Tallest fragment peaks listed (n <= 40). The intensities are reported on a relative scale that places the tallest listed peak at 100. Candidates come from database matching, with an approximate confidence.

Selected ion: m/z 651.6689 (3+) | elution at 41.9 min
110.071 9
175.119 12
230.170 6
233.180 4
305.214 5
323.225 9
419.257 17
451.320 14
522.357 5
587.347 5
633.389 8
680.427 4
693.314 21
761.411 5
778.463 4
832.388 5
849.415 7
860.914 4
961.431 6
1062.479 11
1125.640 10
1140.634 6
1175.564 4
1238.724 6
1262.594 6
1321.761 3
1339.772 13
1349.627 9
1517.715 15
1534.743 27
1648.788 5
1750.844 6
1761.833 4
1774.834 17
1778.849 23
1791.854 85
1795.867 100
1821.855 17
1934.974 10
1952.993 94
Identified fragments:
m/z 175.119: y1
m/z 693.314: y5
m/z 849.415: y6
m/z 1534.743: y13
m/z 419.257: b1
m/z 587.347: b3
m/z 761.411: b5
m/z 832.388: y6-NH3
m/z 961.431: y7-NH3
m/z 1062.479: y8-NH3
m/z 1175.564: y9-NH3
m/z 1262.594: y10-NH3
m/z 1349.627: y11-NH3
m/z 1517.715: y13-NH3
m/z 1952.993: precursor
m/z 305.214: cleaved tag
Candidate: (tmtpro)-NPASSLTERPC(cam)FNR (confidence 90%)
Error: -0.5 ppm; Bonds covered: 6 of 13; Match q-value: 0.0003; Protein match: Ankrd40 protein (Ankrd40, A0A9K3Y7U6); Residues: 343-356; Taxon: Rattus norvegicus; Neutral mass: 1951.985 Da

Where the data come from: Origin (species): Rattus norvegicus. The sample: material: hippocampus; time: aged (70 weeks old at start); tmt mix: ethanol gavage and water gavage rats; fraction: 2. Proteins were proteolysed with trypsin. The experiment used Q Exactive HF as its mass spectrometer.